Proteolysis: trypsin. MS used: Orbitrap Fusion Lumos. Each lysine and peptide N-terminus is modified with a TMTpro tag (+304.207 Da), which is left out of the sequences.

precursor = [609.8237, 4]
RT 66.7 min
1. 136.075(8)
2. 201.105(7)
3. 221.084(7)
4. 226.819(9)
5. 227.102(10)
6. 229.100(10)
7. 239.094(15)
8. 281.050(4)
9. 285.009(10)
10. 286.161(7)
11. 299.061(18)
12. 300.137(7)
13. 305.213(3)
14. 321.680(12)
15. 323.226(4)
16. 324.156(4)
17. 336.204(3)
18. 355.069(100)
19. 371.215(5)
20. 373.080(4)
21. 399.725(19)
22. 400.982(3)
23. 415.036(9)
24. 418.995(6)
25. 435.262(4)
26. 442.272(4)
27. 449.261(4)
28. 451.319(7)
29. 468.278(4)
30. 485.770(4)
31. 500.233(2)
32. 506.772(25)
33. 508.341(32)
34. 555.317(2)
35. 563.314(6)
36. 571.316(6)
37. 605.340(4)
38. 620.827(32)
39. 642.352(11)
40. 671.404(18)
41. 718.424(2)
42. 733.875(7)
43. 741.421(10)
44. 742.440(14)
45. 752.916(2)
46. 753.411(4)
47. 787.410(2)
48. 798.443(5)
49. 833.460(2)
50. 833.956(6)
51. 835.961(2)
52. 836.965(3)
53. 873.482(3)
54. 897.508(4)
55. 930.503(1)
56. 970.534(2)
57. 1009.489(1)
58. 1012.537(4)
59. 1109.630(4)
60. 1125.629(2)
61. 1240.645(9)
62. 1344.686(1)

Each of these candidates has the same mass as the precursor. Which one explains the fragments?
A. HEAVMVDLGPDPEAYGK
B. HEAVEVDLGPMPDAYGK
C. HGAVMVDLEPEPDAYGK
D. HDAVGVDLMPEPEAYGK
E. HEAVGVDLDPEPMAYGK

Option E. Compare the matched b and y ions: 12 for A, 12 for B, 6 for C, 6 for D and 26 for E.

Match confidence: 99%
Assigned peaks: imm(Y) = 136.075; int PM-CO = 201.105; int PE = 227.102; int PM = 229.100; b(2)²⁺ = 286.161; int PMA = 300.137; intact tag = 305.213; b(3)²⁺ = 321.680; int PEP = 324.156; y(3)²⁺ = 336.204; b(4)²⁺ = 371.215; b(5)²⁺ = 399.725; b(1) = 442.272; b(6)²⁺ = 449.261; y(1) = 451.319; y(6)²⁺ = 485.770; b(7)²⁺ = 506.772; y(2) = 508.341; b(8)²⁺ = 563.314; b(2) = 571.316; b(9)²⁺ = 620.827; b(3) = 642.352; y(3) = 671.404; b(11)²⁺ = 733.875; b(4) = 741.421; y(4) = 742.440; b(5) = 798.443; y(5) = 873.482; b(6) = 897.508; y(6) = 970.534; b(7) = 1012.537; b(8) = 1125.629; b(9) = 1240.645